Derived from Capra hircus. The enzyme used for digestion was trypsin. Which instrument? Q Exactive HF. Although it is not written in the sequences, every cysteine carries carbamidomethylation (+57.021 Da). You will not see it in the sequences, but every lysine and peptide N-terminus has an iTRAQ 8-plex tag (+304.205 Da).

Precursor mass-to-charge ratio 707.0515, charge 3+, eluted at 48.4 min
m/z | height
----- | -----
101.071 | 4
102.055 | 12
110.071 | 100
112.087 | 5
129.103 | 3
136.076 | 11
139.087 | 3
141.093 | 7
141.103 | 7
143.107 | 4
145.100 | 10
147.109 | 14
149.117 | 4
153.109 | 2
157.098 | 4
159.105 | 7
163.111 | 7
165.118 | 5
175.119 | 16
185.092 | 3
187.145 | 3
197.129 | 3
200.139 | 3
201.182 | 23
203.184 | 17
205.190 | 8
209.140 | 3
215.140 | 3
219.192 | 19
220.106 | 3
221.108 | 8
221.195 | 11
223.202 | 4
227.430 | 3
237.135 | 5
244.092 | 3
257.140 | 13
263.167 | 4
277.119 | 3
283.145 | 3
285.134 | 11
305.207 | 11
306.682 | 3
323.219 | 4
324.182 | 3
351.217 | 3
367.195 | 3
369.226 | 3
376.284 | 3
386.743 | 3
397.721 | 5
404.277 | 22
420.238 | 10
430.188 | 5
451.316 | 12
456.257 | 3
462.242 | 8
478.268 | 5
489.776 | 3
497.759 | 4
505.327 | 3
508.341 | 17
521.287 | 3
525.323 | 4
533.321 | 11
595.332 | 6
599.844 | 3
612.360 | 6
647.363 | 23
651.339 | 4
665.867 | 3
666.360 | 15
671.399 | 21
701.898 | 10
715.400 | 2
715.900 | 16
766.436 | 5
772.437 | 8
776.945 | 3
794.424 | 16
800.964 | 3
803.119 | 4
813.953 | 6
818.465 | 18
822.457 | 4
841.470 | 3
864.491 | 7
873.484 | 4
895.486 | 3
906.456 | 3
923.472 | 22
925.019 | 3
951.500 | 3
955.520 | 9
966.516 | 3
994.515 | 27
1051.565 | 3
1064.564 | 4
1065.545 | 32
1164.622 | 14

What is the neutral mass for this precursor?
2118.133 Da, found by subtracting 1.00728 from the m/z and multiplying the difference by 3.

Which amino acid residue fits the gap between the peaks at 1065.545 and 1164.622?
The step is 99.077; valine (V) has residue mass 99.068 and matches it.

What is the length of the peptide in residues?
Its length is 13 residues.

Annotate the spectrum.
{"451.316": "y1+", "508.341": "y2+", "671.399": "y3+", "818.465": "y4+", "955.520": "y5+", "478.268": "y5++", "404.277": "b1+", "533.321": "b2+", "647.363": "b3+", "794.424": "b4+", "923.472": "b5+", "994.515": "b6+", "1065.545": "b7+", "1164.622": "b8+", "651.339": "b9++", "906.456": "b5-NH3+", "376.284": "a1+", "505.327": "a2+", "766.436": "a4+", "966.516": "a6+", "209.140": "int VH-CO", "237.135": "int VH", "244.092": "int EN", "257.140": "int HF-CO", "277.119": "int FE", "285.134": "int HF", "102.055": "E immonium", "110.071": "H immonium", "136.076": "Y immonium"}

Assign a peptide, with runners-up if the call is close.
VENFEAAVHFYGK [99%]

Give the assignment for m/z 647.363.
The peak at m/z 647.363 comes from b3+, that is, the first 3 residues (VEN), charge 1+.